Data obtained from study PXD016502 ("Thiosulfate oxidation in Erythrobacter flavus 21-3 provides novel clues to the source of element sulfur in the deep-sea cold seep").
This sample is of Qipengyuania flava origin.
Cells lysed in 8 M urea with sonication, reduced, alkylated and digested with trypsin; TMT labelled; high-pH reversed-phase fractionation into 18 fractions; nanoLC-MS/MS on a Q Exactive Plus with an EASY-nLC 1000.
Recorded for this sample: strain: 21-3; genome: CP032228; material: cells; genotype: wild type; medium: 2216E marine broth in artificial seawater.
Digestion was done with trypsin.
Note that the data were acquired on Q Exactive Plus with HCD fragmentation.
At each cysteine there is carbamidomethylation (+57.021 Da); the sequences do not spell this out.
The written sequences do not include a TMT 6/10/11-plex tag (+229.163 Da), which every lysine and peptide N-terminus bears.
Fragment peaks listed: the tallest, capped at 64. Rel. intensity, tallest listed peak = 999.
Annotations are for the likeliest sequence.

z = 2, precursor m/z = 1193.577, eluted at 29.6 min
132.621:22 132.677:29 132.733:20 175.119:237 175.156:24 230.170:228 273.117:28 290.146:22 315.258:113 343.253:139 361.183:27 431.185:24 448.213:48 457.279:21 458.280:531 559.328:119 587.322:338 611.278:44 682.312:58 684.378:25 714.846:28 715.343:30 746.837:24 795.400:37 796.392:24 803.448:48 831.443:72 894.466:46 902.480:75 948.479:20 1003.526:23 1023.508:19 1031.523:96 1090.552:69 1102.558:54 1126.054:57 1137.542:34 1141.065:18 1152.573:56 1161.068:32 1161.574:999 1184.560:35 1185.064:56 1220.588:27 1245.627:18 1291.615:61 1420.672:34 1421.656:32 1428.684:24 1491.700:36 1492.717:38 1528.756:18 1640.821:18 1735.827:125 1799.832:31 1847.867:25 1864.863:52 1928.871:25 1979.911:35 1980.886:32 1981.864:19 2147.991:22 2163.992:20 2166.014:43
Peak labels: 175.119 -> y1, 290.146 -> y2, 361.183 -> y3, 448.213 -> y4, 611.278 -> y5, 682.312 -> y6, 795.400 -> y7, 894.466 -> y8, 1023.508 -> y9, 1137.542 -> y10, 1799.832 -> y16, 1928.871 -> y17, 343.253 -> b1, 458.280 -> b2, 587.322 -> b3, 684.378 -> b4, 831.443 -> b5, 902.480 -> b6, 1031.523 -> b7, 1102.558 -> b8, 273.117 -> y2-NH3, 431.185 -> y4-NH3, 1220.588 -> y11-CH4SO, 1420.672 -> y13-CH4SO, 1491.700 -> y14-CH4SO, 1735.827 -> y16-CH4SO, 1864.863 -> y17-CH4SO, 1428.684 -> b11-CH4SO, 315.258 -> a1, 559.328 -> a3, 803.448 -> a5, 1003.526 -> a7, 1161.574 -> parent-CH4SO++, 1184.560 -> parent-H2O++, 1185.064 -> parent-NH3++, 230.170 -> whole tag
Ranked matches:
1. IDEPFAEAM(ox)NEVLAYSADR	almost certain
Modified residues: oxidation on M9
Calculated mass: 2385.1361 Da
Explained intensity: 82%
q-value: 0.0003
From protein: Multifunctional 2',3'-cyclic-nucleotide 2'-phosphodiesterase/5'-nucleotidase/3'-nucleotidase (D0Y83_01405, A0A5P6NA88)
Residues: 324-342
Organism: Qipengyuania flava
Neutral mass: 2385.139 Da
Order taken from the database: none